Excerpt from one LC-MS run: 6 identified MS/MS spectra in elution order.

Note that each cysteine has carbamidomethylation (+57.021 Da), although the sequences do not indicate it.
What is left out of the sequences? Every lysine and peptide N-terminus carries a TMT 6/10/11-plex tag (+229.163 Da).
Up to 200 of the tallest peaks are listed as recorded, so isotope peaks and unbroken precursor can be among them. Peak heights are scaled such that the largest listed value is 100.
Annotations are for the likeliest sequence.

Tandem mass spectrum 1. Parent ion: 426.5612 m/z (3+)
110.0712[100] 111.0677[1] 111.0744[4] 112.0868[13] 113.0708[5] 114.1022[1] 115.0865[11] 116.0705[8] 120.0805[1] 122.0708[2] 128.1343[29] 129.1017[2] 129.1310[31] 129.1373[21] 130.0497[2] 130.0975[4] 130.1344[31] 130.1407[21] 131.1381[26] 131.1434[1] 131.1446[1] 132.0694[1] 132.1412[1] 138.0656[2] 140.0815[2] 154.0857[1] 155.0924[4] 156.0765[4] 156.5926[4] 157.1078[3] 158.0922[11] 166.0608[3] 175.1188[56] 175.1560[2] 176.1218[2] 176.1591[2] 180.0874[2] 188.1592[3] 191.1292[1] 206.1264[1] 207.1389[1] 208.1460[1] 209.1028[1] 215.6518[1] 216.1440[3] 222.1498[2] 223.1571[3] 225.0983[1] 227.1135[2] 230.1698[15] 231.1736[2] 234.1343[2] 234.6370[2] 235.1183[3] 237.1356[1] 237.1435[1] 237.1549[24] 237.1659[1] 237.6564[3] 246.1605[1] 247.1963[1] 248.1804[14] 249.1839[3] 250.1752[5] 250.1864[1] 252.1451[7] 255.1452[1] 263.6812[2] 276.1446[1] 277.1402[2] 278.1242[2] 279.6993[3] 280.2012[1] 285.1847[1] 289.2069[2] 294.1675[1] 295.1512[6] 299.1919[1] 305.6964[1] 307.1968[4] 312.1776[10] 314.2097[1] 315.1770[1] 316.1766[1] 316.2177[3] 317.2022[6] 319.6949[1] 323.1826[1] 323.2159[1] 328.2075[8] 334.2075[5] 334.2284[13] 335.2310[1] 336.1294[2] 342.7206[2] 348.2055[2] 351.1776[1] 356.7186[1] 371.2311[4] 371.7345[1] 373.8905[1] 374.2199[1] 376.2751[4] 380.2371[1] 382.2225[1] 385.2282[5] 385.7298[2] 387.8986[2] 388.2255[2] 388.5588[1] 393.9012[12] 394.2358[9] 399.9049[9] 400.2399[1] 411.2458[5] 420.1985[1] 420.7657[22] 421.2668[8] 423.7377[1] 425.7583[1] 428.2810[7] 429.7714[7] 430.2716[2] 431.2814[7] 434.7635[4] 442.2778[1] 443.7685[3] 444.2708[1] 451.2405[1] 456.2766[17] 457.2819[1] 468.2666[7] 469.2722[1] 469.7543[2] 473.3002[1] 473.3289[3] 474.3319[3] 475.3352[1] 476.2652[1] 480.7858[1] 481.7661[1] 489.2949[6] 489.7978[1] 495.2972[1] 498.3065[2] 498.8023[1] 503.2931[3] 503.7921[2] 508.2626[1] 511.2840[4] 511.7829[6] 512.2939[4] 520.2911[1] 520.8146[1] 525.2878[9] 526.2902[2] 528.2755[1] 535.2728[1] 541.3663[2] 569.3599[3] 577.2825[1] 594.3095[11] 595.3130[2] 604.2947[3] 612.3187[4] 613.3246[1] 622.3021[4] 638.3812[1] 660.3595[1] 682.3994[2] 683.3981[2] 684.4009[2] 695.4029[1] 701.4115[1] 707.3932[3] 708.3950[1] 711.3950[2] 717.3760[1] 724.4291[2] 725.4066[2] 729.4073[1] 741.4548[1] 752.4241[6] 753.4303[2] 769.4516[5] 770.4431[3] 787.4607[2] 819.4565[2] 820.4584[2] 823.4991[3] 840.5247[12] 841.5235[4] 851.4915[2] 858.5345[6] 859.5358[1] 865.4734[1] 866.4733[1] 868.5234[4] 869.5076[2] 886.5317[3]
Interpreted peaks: 110.0712 immonium H; 175.1188 y1; 129.1310 reporter; 130.1344 reporter; 128.1343 reporter; 131.1381 reporter; 237.1549 b2++; 130.1407 reporter; 129.1373 reporter; 456.2766 b2-NH3; 230.1698 whole tag; 112.0868 immonium R-NH3; 393.9012 parent-H3PO4+++; 158.0922 y1-NH3; 594.3095 y6-H3PO4; 312.1776 y2; 525.2878 y5; 394.2358 parent-H3PO4+++ isotope; 328.2075 b4-H3PO4++; 468.2666 y4; 317.2022 b1; 295.1512 y2-NH3; 411.2458 y3; 385.2282 b6-H3PO4++; 769.4516 b6-H3PO4; 434.7635 b7-H3PO4++; 111.0744 immonium H isotope; 156.5926 y2++; 868.5234 b7-H3PO4; 569.3599 b3-NH3; 707.3932 y7-H3PO4; 237.6564 b2++ isotope; 157.1078 y1-H2O; 503.2931 b8-H3PO4++; 289.2069 a1; 526.2902 y5 isotope; 176.1218 y1 isotope; 595.3130 y6-H3PO4 isotope; 385.7298 b6-H3PO4++ isotope; 231.1736 whole tag isotope; 503.7921 b8-H3PO4++ isotope; 206.1264 y3++; 473.3002 b2; 356.7186 b5-H3PO4++; 351.1776 GGVH internal; 294.1675 y2-H2O; 457.2819 b2-NH3 isotope; 131.1434 reporter; 237.1356 VH internal; 451.2405 y4-NH3; 708.3950 y7-H3PO4 isotope; 131.1446 reporter; 285.1847 b3-NH3++; 469.2722 y4 isotope; 508.2626 y5-NH3
Candidate: SRLS(+79.97)GGVHR 99%
Modified residues: phosphorylation on S4 | Share of listed intensity explained: 58% | Bonds covered: 7 of 8

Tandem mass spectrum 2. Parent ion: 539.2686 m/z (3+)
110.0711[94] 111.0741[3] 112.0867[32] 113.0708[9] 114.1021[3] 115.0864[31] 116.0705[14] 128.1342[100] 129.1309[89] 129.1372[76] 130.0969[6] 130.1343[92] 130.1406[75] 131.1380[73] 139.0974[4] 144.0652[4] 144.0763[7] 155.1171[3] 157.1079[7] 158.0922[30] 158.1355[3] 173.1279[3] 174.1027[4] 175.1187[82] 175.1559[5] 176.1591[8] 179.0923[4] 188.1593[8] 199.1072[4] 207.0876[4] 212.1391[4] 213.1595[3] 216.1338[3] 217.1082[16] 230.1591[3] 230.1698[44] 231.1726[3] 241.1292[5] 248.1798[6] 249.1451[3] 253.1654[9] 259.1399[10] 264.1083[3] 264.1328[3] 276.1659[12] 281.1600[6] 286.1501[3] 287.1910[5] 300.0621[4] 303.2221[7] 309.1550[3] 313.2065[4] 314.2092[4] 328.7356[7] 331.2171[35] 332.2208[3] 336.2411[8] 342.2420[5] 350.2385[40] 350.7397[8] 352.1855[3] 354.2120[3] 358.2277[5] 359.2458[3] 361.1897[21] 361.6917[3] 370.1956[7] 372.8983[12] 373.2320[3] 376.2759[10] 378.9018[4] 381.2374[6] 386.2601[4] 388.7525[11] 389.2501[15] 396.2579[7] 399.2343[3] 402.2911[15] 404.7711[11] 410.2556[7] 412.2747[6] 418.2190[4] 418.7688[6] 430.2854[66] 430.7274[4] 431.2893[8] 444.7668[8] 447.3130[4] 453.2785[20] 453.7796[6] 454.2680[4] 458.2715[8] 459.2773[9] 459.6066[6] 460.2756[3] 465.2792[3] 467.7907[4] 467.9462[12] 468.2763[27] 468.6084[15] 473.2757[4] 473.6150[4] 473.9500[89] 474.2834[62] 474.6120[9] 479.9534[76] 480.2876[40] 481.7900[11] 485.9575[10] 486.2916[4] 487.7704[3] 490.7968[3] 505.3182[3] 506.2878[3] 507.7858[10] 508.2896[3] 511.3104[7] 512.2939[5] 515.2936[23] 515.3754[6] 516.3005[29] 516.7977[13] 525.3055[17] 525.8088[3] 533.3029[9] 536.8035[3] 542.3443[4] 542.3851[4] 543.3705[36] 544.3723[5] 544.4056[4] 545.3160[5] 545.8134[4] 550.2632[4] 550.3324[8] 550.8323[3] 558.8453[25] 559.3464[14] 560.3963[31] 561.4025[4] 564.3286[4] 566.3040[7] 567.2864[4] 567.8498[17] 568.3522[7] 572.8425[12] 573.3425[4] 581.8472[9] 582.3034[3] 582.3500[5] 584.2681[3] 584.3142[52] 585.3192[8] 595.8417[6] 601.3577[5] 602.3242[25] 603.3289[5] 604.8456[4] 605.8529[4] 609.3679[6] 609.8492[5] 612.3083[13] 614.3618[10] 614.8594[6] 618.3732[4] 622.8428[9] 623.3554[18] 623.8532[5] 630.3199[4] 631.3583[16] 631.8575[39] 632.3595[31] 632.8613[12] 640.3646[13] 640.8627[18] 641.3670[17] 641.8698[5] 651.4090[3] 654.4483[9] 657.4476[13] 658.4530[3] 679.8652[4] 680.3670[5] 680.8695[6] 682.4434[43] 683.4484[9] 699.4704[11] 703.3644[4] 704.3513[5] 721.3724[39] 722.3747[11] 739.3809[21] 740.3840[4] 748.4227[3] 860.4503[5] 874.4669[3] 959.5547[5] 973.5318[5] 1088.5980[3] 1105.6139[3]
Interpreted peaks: 128.1342 reporter; 110.0711 immonium H; 130.1343 reporter; 129.1309 reporter; 175.1187 y1; 129.1372 reporter; 130.1406 reporter; 131.1380 reporter; 430.2854 b2; 230.1698 whole tag; 682.4434 b4-NH3; 350.2385 b4++; 543.3705 b3; 331.2171 b1; 112.0867 immonium R-NH3; 158.0922 y1-NH3; 515.2936 y5-H3PO4; 453.2785 b6-H3PO4++; 389.2501 y3; 402.2911 a2; 276.1659 y2; 699.4704 b4; 481.7900 b7-H3PO4++; 259.1399 y2-NH3; 683.4484 b4-NH3 isotope; 458.2715 y4-H3PO4; 350.7397 b4++ isotope; 431.2893 b2 isotope; 157.1079 y1-H2O; 303.2221 a1; 410.2556 b5-NH3++; 418.7688 b5++; 453.7796 b6-H3PO4++ isotope; 515.3754 a3; 412.2747 b2-H2O; 544.3723 b3 isotope; 231.1726 whole tag isotope; 332.2208 b1 isotope; 111.0741 immonium H isotope
Candidate: TVLRHS(+79.97)GS(+79.97)LTR 95%
Modified residues: phosphorylation on S6 and phosphorylation on S8 | Share of listed intensity explained: 44% | Bonds covered: 8 of 10

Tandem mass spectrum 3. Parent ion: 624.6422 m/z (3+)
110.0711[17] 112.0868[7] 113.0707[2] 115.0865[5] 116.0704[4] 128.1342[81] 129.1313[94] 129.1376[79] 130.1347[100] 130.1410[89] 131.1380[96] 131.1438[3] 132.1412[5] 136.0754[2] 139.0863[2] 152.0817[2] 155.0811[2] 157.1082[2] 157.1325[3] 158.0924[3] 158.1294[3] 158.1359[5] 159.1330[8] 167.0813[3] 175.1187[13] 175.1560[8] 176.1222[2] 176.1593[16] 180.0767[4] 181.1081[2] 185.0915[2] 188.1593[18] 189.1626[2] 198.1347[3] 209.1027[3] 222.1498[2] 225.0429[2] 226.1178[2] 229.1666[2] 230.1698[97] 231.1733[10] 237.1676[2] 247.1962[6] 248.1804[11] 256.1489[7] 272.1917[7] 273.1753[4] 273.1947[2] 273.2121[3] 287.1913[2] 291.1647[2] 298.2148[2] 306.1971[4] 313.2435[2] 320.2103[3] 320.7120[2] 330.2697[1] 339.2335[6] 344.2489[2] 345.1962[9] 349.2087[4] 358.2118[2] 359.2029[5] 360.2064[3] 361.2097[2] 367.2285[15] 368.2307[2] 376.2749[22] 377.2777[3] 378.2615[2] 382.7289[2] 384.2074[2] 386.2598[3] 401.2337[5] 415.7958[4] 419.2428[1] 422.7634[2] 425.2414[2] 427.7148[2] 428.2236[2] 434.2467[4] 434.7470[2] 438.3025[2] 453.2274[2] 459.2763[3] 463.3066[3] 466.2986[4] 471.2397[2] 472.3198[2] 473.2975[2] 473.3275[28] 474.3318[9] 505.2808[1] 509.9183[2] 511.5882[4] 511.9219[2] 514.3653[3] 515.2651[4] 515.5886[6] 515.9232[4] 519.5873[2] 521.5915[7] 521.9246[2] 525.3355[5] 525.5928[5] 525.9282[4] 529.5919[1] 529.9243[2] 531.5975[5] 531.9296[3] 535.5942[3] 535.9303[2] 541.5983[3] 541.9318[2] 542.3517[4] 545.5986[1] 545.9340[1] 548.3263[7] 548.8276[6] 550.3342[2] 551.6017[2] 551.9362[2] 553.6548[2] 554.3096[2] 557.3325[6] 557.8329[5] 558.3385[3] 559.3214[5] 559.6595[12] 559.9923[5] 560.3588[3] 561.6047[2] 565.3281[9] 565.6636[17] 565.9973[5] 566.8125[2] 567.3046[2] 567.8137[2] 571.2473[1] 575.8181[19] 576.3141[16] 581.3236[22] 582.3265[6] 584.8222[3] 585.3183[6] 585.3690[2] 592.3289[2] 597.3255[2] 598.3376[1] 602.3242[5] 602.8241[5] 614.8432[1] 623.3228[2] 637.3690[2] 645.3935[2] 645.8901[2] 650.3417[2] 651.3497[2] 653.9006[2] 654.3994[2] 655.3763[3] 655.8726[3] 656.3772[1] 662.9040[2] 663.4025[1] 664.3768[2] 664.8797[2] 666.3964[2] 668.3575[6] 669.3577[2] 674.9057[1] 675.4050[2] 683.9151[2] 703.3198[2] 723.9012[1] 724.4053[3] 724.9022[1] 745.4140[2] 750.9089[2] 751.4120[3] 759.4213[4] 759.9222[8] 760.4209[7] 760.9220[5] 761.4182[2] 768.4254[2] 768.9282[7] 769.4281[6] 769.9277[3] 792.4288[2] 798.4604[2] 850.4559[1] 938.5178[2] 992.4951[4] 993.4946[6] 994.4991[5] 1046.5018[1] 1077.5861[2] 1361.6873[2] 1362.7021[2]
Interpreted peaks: 130.1347 reporter; 230.1698 whole tag; 131.1380 reporter; 129.1313 reporter; 130.1410 reporter; 128.1342 reporter; 129.1376 reporter; 473.3275 y2; 376.2749 y1; 581.3236 b3; 110.0711 immonium H; 367.2285 b1; 231.1733 whole tag isotope; 474.3318 y2 isotope; 112.0868 immonium R-NH3; 582.3265 b3 isotope; 339.2335 a1; 668.3575 b4; 132.1412 reporter isotope; 466.2986 b2; 542.3517 y3-H3PO4; 131.1438 reporter; 377.2777 y1 isotope; 567.8137 b8-H3PO4++; 291.1647 b3++; 368.2307 b1 isotope; 438.3025 a2; 669.3577 b4 isotope; 650.3417 b4-H2O; 237.1676 y2++; 850.4559 b6-H3PO4
Candidate: HVDSLS(+79.97)QRS(+79.97)PK 95%
Modified residues: phosphorylation on S6 and phosphorylation on S9 | Share of listed intensity explained: 57% | Bonds covered: 6 of 10

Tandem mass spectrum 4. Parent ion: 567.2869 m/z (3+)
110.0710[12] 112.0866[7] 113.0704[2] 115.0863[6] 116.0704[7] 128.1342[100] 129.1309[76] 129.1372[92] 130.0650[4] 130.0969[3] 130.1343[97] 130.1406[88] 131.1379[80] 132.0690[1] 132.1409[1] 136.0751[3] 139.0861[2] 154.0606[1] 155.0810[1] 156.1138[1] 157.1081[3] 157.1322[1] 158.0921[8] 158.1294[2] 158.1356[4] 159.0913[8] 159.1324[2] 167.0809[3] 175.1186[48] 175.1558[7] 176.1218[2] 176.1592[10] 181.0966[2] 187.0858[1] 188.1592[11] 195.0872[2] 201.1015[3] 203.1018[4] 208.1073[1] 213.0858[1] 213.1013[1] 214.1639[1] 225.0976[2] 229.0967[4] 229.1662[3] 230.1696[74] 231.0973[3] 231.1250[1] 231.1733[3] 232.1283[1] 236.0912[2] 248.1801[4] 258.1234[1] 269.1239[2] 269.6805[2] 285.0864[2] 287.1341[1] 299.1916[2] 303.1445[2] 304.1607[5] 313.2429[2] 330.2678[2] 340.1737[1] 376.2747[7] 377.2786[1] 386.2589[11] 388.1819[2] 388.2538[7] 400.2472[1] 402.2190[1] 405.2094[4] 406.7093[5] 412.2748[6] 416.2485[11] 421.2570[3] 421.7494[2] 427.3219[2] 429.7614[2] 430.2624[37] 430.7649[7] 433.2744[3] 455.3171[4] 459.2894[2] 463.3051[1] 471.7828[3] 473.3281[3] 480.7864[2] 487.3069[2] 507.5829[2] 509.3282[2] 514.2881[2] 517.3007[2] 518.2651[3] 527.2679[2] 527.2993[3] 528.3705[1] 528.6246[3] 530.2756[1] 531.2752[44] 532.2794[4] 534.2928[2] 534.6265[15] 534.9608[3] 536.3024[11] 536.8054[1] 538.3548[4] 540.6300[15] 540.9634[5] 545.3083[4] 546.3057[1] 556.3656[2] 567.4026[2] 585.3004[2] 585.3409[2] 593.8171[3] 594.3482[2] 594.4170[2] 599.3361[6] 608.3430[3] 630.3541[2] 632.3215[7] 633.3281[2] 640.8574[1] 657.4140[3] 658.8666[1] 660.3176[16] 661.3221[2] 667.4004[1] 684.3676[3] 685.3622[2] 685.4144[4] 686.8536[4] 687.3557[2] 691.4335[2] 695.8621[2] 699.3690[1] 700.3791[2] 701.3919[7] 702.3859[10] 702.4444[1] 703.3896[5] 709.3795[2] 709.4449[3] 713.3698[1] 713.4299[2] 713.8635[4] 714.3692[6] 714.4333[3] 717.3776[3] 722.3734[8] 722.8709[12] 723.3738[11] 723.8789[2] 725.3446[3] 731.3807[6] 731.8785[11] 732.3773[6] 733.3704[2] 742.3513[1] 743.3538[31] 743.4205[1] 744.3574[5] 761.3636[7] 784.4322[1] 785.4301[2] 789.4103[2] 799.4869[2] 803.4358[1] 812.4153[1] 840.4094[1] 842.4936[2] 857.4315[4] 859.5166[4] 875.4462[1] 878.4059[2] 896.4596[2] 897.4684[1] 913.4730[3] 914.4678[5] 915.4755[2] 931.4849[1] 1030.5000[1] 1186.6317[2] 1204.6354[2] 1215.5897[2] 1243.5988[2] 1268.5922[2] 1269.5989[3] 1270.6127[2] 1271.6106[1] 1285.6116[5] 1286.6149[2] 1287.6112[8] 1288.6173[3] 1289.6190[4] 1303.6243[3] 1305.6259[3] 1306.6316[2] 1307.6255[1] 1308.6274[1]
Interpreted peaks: 128.1342 reporter; 130.1343 reporter; 129.1372 reporter; 130.1406 reporter; 131.1379 reporter; 129.1309 reporter; 230.1696 whole tag; 175.1186 y1; 531.2752 b2; 430.2624 y5++; 743.3538 b4-H3PO4; 660.3176 b3; 534.6265 parent-H3PO4+++; 536.3024 y7-H3PO4++; 416.2485 b1; 158.0921 y1-NH3; 159.0913 immonium W; 430.7649 y5++ isotope; 112.0866 immonium R-NH3; 632.3215 a3; 388.2538 a1; 599.3361 b6-H3PO4++; 304.1607 y2; 744.3574 b4-H3PO4 isotope; 455.3171 PK internal; 203.1018 TE-CO internal; 532.2794 b2 isotope; 405.2094 y3; 859.5166 y5; 538.3548 PKT-H2O internal; 534.9608 parent-H3PO4+++ isotope; 231.0973 TE internal; 471.7828 y6-H3PO4++; 157.1081 y1-H2O; 231.1733 whole tag isotope; 421.2570 y5-H2O++; 593.8171 y8-H3PO4++; 661.3221 b3 isotope; 842.4936 y5-NH3; 556.3656 PKT internal; 421.7494 y5-NH3++; 427.3219 PK-CO internal; 176.1218 y1 isotope; 633.3281 a3 isotope; 388.1819 y3-NH3; 1186.6317 y8-H3PO4; 840.4094 b5-H3PO4; 287.1341 y2-NH3; 536.8054 y7-H3PO4++ isotope; 213.0858 TE-H2O internal; 132.1409 reporter isotope
Candidate: WDET(+79.97)PKTER 99%
Modified residues: phosphorylation on T4 | Share of listed intensity explained: 67% | Bonds covered: 7 of 8

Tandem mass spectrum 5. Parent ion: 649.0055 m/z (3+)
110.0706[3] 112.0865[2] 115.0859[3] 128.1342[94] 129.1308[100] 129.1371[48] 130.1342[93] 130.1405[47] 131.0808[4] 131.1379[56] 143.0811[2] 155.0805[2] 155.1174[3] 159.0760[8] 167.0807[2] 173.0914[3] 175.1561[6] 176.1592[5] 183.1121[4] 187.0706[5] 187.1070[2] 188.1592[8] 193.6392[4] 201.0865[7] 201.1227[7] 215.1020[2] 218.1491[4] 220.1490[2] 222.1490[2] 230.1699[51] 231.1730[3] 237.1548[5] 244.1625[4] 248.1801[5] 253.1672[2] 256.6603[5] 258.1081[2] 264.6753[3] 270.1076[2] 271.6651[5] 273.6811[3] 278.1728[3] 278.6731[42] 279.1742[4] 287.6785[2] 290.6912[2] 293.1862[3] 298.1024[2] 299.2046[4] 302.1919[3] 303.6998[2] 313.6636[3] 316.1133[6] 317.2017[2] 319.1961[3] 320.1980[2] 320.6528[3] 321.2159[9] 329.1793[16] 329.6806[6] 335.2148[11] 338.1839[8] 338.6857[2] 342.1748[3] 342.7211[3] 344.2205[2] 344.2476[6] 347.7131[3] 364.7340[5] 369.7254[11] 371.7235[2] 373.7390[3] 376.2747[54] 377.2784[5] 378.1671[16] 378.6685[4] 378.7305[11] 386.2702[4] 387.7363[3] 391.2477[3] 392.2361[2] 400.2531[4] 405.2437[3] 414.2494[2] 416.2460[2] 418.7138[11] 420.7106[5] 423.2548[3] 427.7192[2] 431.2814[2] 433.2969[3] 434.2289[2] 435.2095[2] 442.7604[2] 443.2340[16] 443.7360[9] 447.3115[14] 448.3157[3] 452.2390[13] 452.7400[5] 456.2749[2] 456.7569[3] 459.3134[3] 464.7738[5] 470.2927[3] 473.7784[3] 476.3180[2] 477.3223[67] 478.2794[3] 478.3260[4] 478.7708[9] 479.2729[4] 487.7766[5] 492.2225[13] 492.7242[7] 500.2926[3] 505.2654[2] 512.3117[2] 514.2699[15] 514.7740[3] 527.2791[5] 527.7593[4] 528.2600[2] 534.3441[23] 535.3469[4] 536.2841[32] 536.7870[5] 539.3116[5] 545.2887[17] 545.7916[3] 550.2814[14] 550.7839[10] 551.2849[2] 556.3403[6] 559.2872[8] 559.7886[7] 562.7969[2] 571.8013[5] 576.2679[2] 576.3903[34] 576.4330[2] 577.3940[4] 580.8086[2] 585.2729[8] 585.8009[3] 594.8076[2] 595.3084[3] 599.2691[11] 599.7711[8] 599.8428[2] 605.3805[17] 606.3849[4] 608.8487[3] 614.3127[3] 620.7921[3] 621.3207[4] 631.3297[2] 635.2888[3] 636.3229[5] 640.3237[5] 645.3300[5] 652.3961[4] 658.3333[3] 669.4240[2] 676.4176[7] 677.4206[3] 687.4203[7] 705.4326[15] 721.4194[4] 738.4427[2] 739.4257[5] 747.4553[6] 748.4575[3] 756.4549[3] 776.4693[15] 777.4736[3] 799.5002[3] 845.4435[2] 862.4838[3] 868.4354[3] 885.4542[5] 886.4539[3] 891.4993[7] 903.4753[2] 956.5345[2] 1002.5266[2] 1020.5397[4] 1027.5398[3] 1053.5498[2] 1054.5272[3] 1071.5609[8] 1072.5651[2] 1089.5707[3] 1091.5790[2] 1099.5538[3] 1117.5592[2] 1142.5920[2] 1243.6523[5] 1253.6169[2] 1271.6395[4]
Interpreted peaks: 129.1308 reporter; 128.1342 reporter; 130.1342 reporter; 477.3223 y2; 131.1379 reporter; 376.2747 y1; 230.1699 whole tag; 129.1371 reporter; 130.1405 reporter; 278.6731 b3-H3PO4++; 576.3903 y3; 536.2841 b8-H3PO4++; 776.4693 y5; 705.4326 y4; 335.2148 b4-H3PO4++; 418.7138 b5-H2O++; 378.7305 b5-H3PO4++; 478.7708 b7-H3PO4++; 585.2729 b8++; 1071.5609 b8-H3PO4; 159.0760 SA internal; 687.4203 y4-H2O; 201.1227 LS internal; 891.4993 y6; 201.0865 AE internal; 556.3403 b3-H3PO4; 316.1133 AED internal; 187.0706 DA internal; 636.3229 b10-H3PO4++; 536.7870 b8-H3PO4++ isotope; 571.8013 b9-H3PO4++; 377.2784 y1 isotope; 193.6392 b1++; 279.1742 b3-H3PO4++ isotope; 1271.6395 b10-H3PO4; 478.3260 y2 isotope; 244.1625 b2++; 577.3940 y3 isotope; 479.2729 b7-H3PO4++ isotope; 386.2702 b1; 131.0808 SA-CO internal; 183.1121 LS-H2O internal; 1020.5397 y7; 527.7593 b7++; 777.4736 y5 isotope; 231.1730 whole tag isotope; 756.4549 b5-H3PO4; 620.7921 b9++; 459.3134 y2-H2O; 173.0914 AE-CO internal; 470.2927 b2-NH3; 298.1024 AED-H2O internal; 112.0865 immonium R-NH3; 1072.5651 b8-H3PO4 isotope; 1091.5790 y8; 576.2679 b8-H2O++; 427.7192 b5++; 956.5345 b7-H3PO4; 1002.5266 y7-H2O; 528.2600 b7++ isotope; 414.2494 b6-H3PO4++; 1142.5920 b9-H3PO4; 669.4240 b4-H3PO4
Candidate: RTS(+79.97)LSAEDAEVTK 95%
Modified residues: phosphorylation on S3 | Share of listed intensity explained: 60% | Bonds covered: 10 of 12

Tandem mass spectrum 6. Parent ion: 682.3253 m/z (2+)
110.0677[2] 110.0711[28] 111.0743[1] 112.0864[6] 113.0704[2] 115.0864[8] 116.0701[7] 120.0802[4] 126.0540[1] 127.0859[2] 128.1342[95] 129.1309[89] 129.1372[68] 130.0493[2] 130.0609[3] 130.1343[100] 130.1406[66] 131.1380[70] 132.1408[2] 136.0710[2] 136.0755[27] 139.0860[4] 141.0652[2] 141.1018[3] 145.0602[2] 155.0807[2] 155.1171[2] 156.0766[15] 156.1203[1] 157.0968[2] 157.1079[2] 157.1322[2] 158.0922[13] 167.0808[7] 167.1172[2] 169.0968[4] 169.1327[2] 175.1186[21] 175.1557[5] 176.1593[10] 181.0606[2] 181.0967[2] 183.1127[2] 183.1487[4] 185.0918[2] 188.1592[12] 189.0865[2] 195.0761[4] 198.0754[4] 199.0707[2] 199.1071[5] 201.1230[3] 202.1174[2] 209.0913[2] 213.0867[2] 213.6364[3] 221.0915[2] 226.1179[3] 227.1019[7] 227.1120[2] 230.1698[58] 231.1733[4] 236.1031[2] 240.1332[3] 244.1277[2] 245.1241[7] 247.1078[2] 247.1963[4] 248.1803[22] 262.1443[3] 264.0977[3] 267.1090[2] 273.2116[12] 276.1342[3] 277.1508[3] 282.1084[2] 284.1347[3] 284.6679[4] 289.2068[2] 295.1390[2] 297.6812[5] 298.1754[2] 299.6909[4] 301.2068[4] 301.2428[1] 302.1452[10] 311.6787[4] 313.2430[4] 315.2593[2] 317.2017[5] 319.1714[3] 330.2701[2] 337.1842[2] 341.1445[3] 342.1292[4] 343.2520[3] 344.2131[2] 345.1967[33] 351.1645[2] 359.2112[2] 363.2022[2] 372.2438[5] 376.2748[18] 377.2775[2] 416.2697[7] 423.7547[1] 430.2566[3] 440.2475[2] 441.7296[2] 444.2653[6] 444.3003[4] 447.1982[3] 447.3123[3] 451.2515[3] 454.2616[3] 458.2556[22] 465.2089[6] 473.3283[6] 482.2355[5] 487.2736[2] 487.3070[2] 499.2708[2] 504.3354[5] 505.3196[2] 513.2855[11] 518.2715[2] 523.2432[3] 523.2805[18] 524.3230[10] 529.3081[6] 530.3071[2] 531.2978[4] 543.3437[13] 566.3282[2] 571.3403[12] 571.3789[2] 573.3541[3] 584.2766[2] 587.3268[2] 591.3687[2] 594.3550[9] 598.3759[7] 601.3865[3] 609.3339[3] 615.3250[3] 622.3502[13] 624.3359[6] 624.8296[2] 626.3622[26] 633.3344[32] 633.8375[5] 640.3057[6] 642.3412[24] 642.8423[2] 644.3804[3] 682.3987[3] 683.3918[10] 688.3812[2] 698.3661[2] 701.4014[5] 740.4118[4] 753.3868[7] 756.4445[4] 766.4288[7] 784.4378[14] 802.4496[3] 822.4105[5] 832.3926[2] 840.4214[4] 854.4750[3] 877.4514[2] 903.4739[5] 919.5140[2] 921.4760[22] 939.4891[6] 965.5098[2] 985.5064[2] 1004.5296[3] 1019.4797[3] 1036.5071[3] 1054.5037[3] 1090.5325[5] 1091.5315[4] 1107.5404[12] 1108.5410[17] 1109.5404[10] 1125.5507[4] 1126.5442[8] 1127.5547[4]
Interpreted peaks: 130.1343 reporter; 128.1342 reporter; 129.1309 reporter; 131.1380 reporter; 129.1372 reporter; 130.1406 reporter; 230.1698 whole tag; 345.1967 b1; 633.3344 parent-H3PO4++; 136.0755 immonium Y; 921.4760 y9-H3PO4; 175.1186 y1; 784.4378 b6-H3PO4; 158.0922 y1-NH3; 513.2855 b3-H3PO4; 302.1452 y3-NH3; 416.2697 a2; 753.3868 y7; 245.1241 y2-NH3; 444.2653 b2; 640.3057 y6; 465.2089 y4-NH3; 112.0864 immonium R-NH3; 822.4105 y8-H3PO4; 482.2355 y4; 633.8375 parent-H3PO4++ isotope; 317.2017 a1; 231.1733 whole tag isotope; 319.1714 y3; 1004.5296 b8-H3PO4; 132.1408 reporter isotope; 157.1079 y1-H2O
Candidate: DVS(+79.97)LGTYGSR 85% or DVSLGT(+79.97)YGSR 15%
Modified residues: phosphorylation on S3 | Share of listed intensity explained: 53% | Bonds covered: 7 of 9

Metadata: The sample was taken from Homo sapiens. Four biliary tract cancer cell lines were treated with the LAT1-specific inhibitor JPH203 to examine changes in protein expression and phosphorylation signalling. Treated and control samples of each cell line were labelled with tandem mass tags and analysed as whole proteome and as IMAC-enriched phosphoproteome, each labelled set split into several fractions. Proteins were cut into peptides with trypsin. Tandem mass spectra were obtained on Q Exactive.